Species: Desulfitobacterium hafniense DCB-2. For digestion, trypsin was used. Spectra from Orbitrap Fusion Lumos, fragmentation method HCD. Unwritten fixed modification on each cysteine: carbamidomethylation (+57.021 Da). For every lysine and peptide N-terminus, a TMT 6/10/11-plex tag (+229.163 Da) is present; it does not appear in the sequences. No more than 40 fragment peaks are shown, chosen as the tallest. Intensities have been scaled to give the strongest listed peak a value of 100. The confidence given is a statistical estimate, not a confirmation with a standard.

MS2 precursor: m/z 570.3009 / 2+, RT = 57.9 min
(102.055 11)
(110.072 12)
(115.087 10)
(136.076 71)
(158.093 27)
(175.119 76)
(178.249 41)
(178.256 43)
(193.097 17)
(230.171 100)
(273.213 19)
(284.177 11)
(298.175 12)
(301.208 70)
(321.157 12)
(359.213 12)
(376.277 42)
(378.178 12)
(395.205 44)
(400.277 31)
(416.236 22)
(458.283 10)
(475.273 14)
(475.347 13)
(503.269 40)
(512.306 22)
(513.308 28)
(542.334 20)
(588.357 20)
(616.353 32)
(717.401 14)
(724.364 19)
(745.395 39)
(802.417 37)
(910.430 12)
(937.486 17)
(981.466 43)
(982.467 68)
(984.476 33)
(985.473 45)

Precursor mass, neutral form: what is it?
With 1.00728 as the proton mass, (m/z − 1.00728) × 2 = 1138.587 Da.

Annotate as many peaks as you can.
175.119 [y1 +R], 395.205 [y3 +GY], 724.364 [y6 +SIE], 416.236 [b2 +GE], 503.269 [b3 +S], 616.353 [b4 +I], 745.395 [b5 +E], 802.417 [b6 +G], 158.093 [y1-NH3], 321.157 [y2-NH3], 378.178 [y3-NH3], 475.273 [a3], 588.357 [a4], 717.401 [a5], 102.055 [Imm-E], 136.076 [Imm-Y], 230.171 [whole tag]

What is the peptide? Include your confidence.
GESIEGYR
Estimated confidence: high, 99%

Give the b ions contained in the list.
b2, b3, b4, b5 and b6.